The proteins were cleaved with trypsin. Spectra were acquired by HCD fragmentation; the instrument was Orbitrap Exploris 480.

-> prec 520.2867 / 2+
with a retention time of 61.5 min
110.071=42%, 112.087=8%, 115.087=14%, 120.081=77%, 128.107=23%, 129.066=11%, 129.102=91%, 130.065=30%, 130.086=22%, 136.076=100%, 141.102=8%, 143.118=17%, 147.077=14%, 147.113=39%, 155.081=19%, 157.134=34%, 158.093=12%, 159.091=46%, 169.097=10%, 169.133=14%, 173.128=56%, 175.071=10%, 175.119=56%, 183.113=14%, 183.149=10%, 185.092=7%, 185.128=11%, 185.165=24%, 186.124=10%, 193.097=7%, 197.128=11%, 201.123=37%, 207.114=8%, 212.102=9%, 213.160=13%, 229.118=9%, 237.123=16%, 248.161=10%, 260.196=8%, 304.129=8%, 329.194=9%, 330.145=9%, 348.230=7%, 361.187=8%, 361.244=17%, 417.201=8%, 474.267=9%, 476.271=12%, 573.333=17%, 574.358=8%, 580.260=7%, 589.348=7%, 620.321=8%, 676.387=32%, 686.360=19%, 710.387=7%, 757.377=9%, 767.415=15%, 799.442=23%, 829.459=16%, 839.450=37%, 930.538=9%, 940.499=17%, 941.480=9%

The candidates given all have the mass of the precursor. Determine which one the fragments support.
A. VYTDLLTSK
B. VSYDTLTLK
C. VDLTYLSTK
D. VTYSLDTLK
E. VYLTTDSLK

D
The b and y ions that match come to 3 for A, 4 for B, 3 for C, 8 for D and 3 for E.

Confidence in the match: very strong, 99%
Peak assignments:
ion	m/z
y1-H2O	129.102
y1-NH3	130.086
imm. Y	136.076
y1	147.113
a2	173.128
b2-H2O	183.113
b2	201.123
y2	260.196
y3	361.244
internal SLDT	417.201
y4	476.271
y6	676.387
y7	839.450
y8	940.499